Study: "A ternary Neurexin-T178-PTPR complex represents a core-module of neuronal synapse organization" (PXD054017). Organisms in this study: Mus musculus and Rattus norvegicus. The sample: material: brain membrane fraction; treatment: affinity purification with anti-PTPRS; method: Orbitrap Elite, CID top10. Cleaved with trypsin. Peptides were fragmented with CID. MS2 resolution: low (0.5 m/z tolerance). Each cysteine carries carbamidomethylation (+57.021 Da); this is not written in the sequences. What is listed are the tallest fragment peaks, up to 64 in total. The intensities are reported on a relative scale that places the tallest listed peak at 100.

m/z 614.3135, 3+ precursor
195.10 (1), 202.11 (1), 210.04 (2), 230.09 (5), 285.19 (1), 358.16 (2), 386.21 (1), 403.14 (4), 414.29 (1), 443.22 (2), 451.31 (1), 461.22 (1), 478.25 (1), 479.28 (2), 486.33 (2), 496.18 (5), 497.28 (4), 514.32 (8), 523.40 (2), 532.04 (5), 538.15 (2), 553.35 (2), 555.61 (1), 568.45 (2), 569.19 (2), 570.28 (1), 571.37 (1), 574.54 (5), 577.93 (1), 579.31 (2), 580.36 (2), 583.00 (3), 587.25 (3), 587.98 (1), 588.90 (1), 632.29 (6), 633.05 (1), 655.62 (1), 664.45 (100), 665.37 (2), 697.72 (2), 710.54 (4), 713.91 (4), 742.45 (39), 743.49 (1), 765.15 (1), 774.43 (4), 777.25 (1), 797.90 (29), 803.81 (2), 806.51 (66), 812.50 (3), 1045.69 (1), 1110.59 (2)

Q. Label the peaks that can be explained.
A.
y5 574.54
y9^2+ 523.40
y10^2+ 587.25
y12^2+ 664.45
y13^2+ 713.91
y14^2+ 742.45
y15^2+ 806.51
b2 230.09
b3 358.16
b5 514.32
b15^2+ 812.50
b5-H2O 496.18
a5 486.33
y15-NH3^2+ or y15-H2O^2+ 797.90

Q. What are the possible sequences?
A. TQQGVPGQPM(+15.99)NLRAEAK
Match confidence: 99%

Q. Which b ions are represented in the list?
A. b2, b3, b5 and b15.

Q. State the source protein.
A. Receptor-type tyrosine-protein phosphatase S (Ptprs, B0V2N1, Mus musculus), residues 507 to 523; number of other genes with the same peptide: 4.

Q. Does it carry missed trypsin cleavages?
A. 1, after R13.